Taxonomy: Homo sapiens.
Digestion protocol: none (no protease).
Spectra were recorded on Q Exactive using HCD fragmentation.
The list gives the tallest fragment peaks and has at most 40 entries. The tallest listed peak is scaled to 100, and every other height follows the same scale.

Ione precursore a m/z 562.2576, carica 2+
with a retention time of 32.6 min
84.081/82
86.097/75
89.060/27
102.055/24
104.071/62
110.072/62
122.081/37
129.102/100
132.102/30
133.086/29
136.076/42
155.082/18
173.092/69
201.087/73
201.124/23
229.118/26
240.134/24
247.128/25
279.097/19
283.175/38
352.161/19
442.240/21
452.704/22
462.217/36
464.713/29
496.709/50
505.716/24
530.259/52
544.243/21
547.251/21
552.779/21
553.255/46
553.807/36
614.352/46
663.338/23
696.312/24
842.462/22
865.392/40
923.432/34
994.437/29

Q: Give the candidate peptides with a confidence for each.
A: AETM(ox)KHYDL
Estimated probability: 99%

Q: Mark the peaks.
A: [(84.081, "imm K-NH3"), (86.097, "imm L/I"), (201.087, "b(2)"), (173.092, "a(2)"), (110.072, "imm H"), (530.259, "precursor-CH4SO++"), (496.709, "b(8)++"), (553.255, "precursor-H2O++"), (136.076, "imm Y"), (462.217, "y(7)++"), (923.432, "y(7)"), (132.102, "y(1)"), (229.118, "y(2)-H2O"), (247.128, "y(2)"), (696.312, "b(6)-H2O"), (102.055, "imm E"), (547.251, "y(4)"), (279.097, "int YD")]

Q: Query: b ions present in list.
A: b2 and b8.

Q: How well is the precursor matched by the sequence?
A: Compared with the calculated m/z (562.2581), the error amounts to -0.8 ppm.

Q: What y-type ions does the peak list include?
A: y1, y2, y4 and y7.

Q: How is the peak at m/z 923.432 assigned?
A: Ion y(7) is the peak at m/z 923.432: the last 7 residues (TMKHYDL), charge 1+.